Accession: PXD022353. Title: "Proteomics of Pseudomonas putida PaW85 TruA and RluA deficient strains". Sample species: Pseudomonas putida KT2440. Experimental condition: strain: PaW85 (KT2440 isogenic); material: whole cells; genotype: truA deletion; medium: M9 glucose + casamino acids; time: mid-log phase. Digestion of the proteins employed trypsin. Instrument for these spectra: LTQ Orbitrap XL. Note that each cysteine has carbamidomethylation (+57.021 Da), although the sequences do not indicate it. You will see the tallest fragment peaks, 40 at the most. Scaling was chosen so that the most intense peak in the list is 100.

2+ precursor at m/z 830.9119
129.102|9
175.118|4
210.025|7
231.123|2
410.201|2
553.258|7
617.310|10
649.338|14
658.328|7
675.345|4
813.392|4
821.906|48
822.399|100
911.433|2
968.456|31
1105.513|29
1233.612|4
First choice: QALDKHGFDAAFGGAR
Probability correct: 0.90
Modified residues: none
Calculated mass: 1659.8118 Da
Intensity explained: 89%
Bond coverage: 6 of 15
Protein match: Sulfate adenylyltransferase subunit 2 (cysD, Q88NA9)
Position in protein: 120-135
Measured neutral mass: 1659.809 Da
Stretches of unproven order: Q1-D4, F8-D9, A10-A15
Interpreted peaks: {"precursor-NH3²⁺": 822.399, "precursor-H2O²⁺": 821.906, "y10": 968.456, "y11": 1105.513, "y7": 649.338, "y12²⁺": 617.310, "y11²⁺": 553.258, "y1": 175.118, "y12": 1233.612, "b4-H2O": 410.201, "y9": 911.433}